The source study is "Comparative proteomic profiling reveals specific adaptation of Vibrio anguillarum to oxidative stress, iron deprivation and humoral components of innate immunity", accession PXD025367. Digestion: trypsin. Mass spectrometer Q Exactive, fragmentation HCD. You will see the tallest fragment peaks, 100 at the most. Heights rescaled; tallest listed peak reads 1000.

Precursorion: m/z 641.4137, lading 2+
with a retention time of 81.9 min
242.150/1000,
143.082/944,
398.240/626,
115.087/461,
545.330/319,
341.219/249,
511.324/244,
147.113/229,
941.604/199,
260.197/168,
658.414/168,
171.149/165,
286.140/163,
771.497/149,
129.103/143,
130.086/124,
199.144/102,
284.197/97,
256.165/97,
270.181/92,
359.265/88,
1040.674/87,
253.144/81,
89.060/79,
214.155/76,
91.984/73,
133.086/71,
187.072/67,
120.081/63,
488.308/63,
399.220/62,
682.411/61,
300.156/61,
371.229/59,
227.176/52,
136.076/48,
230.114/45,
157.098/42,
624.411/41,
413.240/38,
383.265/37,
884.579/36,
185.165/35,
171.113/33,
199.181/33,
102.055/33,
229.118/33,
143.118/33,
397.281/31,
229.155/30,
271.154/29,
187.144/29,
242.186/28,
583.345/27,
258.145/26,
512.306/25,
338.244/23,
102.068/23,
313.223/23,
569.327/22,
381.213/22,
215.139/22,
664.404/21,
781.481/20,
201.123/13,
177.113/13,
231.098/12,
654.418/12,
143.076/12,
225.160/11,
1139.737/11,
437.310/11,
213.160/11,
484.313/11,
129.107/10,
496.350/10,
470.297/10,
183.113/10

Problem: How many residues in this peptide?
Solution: 12 amino acid residues.

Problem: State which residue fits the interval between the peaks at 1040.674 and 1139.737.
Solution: The peaks are 99.063 apart, matching valine (V) with residue mass 99.068.

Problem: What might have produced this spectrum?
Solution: (carb)-VVVGLLLGEVIK (prob. 90%)

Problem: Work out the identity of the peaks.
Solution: immonium E 102.055 | a1 115.087 | y1-H2O 129.103 | y1-NH3 130.086 | b1 143.082 | internal GL-CO 143.118 | y1 147.113 | internal VG 157.098 | internal GL 171.113 | internal VV-CO 171.149 | internal VI-CO 185.165 | internal GE 187.072 | internal VV 199.144 | internal LL-CO 199.181 | internal EV-CO 201.123 | internal VI 213.160 | a2 214.155 | internal LL 227.176 | internal EV 229.118 | b2 242.150 | y2-H2O 242.186 | internal VVG 256.165 | y2 260.197 | internal VGL 270.181 | internal GLL 284.197 | internal GEV 286.140 | internal LGE 300.156 | a3 313.223 | b3 341.219 | y3 359.265 | internal VGLL 383.265 | internal GLLL 397.281 | b4 398.240 | internal LLGE 413.240 | y4-H2O 470.297 | y4 488.308 | b5 511.324 | y5 545.330 | b6 624.411 | y6 658.414 | y7 771.497 | y8 884.579 | y9 941.604 | y10 1040.674 | y11 1139.737